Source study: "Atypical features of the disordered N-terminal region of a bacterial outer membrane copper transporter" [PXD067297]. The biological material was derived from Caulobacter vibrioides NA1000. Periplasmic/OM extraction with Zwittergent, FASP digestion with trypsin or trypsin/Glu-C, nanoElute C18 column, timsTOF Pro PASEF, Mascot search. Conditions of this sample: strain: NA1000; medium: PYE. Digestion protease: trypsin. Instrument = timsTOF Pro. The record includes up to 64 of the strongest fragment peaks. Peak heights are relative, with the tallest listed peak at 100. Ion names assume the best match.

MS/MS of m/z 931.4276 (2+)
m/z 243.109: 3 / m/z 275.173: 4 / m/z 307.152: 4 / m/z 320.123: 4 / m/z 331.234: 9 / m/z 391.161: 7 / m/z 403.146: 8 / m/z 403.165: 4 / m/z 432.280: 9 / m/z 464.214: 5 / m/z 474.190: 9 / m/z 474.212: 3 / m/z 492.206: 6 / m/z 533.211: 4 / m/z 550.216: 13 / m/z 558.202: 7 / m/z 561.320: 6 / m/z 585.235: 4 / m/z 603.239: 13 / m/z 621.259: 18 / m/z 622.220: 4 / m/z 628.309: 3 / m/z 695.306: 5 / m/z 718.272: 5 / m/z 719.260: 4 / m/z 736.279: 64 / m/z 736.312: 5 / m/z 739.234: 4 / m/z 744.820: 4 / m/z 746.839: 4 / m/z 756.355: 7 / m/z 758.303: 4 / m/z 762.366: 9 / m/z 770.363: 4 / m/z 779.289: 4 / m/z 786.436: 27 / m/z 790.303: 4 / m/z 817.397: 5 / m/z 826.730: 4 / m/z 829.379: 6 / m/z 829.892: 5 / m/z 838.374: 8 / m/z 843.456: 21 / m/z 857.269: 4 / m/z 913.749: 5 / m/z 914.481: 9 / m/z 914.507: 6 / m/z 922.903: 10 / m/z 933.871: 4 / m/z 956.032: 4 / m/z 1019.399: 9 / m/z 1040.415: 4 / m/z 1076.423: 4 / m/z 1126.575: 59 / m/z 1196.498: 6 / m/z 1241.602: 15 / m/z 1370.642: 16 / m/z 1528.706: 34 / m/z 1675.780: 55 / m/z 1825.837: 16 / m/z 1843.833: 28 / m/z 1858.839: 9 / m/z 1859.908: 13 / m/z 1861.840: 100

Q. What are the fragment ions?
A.
  331.234 y3
  391.161 b4
  403.146 internal-GTED
  432.280 y4
  464.214 a5
  492.206 b5
  561.320 y5
  603.239 b6-H2O
  621.259 b6
  718.272 b7-H2O
  736.279 b7
  756.355 y15-NH3²⁺
  786.436 y7
  829.379 y16-H2O²⁺
  829.892 y16-NH3²⁺
  843.456 y8
  914.507 y9
  922.903 parent-NH3²⁺
  1019.399 b10
  1076.423 b11
  1126.575 y11
  1241.602 y12
  1370.642 y13
  1528.706 y15
  1675.780 y16
  1861.840 parent

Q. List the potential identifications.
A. DAFGTEDPDAGPQETALK
Reliability: 99%
Alternative assignments: none

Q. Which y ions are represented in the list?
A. y3, y4, y5, y7, y8, y9, y11, y12, y13, y15 and y16.

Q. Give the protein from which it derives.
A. Uncharacterized protein (CCNA_00478, A0A0H3C6Y3), residues 210 to 227.

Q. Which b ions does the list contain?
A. b4, b5, b6, b7, b10 and b11.